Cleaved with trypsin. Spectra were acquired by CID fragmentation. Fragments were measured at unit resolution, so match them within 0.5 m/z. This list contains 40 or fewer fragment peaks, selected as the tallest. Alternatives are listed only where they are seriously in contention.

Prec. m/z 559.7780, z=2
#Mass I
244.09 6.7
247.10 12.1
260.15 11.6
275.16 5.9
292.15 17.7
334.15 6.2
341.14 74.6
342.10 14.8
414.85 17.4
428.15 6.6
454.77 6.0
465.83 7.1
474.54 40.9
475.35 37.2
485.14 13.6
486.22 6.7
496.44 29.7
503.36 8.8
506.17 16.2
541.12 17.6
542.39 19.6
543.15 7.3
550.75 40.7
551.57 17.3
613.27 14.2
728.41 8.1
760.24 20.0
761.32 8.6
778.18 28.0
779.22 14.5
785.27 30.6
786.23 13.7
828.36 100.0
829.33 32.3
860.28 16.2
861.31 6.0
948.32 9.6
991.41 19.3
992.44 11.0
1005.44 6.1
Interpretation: LGYGDQGSPPK
P(correct): 99%
Theoretical neutral mass: 1117.5404 Da
Bonds covered: 9 of 10
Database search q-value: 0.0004
Residues whose order the peaks leave open: P10-K11
Fragment ions:
m/z 244.09: y2
m/z 334.15: b3
m/z 341.14: y3
m/z 428.15: y4
m/z 465.83: y9-H2O++
m/z 474.54: y9++
m/z 485.14: y5
m/z 503.36: y10++
m/z 506.17: b5
m/z 550.75: precursor-H2O++
m/z 613.27: y6
m/z 728.41: y7
m/z 760.24: b8-H2O
m/z 761.32: b8-H2O 13C
m/z 778.18: b8
m/z 779.22: b8 13C
m/z 785.27: y8
m/z 786.23: y8 13C
m/z 948.32: y9
m/z 1005.44: y10